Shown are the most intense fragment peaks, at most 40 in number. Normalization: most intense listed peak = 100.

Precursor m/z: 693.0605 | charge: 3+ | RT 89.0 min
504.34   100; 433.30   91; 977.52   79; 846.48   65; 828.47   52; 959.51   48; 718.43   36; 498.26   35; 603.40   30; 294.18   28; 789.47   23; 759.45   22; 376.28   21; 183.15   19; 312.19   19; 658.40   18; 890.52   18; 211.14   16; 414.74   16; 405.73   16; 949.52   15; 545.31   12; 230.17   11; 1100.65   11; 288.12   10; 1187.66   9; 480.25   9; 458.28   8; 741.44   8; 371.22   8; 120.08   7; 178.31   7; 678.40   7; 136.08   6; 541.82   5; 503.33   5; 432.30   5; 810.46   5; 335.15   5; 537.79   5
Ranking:
- (tmt)-EVSLTSMPLTADVAGK(tmt): 99%
Elemental formula: C85[13C]8H159N19[15N]2O29S
Interpreted peaks:
- 183.15: int PL-CO
- 211.14: int PL
- 230.17: cleaved tag
- 288.12: int TAD
- 294.18: int PLT-H2O
- 312.19: int PLT
- 376.28: y1+
- 433.30: y2+
- 458.28: b2+
- 498.26: int PLTAD
- 504.34: y3+
- 541.82: y9-H2O++
- 545.31: b3+
- 603.40: y4+
- 658.40: b4+
- 718.43: y5+
- 741.44: b5-H2O+
- 759.45: b5+
- 789.47: y6+
- 828.47: b6-H2O+
- 846.48: b6+
- 890.52: y7+
- 949.52: a7+
- 959.51: b7-H2O+
- 977.52: b7+
- 1100.65: y9+
- 1187.66: b9+

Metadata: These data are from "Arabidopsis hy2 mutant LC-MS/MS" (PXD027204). This sample is of Arabidopsis thaliana origin. The sample: strain: Col-4; material: seedlings; genotype: wild type; medium: half-strength Murashige and Skoog, 1% sucrose, agar; fraction: 5. Peptides were produced with trypsin as the protease. Instrument: Orbitrap Fusion Lumos, HCD.